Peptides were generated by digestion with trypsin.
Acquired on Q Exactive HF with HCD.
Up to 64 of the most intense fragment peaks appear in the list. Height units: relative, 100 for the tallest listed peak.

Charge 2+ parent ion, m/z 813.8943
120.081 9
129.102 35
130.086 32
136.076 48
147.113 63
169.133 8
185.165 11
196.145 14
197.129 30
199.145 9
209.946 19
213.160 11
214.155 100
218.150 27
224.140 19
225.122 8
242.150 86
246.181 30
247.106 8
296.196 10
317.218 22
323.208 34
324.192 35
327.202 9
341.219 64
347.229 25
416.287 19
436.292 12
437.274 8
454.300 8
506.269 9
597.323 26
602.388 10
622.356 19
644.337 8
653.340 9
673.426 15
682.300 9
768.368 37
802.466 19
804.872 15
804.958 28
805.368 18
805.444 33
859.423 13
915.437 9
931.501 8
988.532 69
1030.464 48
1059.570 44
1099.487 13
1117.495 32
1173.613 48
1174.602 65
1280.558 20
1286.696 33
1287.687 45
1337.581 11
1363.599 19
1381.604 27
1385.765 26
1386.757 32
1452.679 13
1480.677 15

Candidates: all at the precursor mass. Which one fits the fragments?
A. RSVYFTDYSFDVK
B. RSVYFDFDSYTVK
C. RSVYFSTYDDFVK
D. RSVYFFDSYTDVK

(B)

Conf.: 99%
Annotation: imm F (120.081), y1-H2O (129.102), y1-NH3 (130.086), imm Y (136.076), y1 (147.113), y2 (246.181), y3 (347.229), b4 (506.269), y5 (597.323), b5 (653.340), b11-H2O(2+) (682.300), b6 (768.368), y7 (859.423), b7 (915.437), b8 (1030.464), b9-H2O (1099.487), b9 (1117.495), b10 (1280.558), b11-H2O (1363.599), b11 (1381.604), y12-H2O (1452.679), b12 (1480.677)
Likely interfering peptide: QIVLNAGEEASVVVAK [z=2] - y2 (218.150), b2 (242.150), y3 (317.218), b3 (341.219), y4 (416.287), b4 (454.300), y6 (602.388), y7 (673.426), y8 (802.466), y10 (988.532), y11 (1059.570), y12 (1173.613), y13 (1286.696), y14 (1385.765)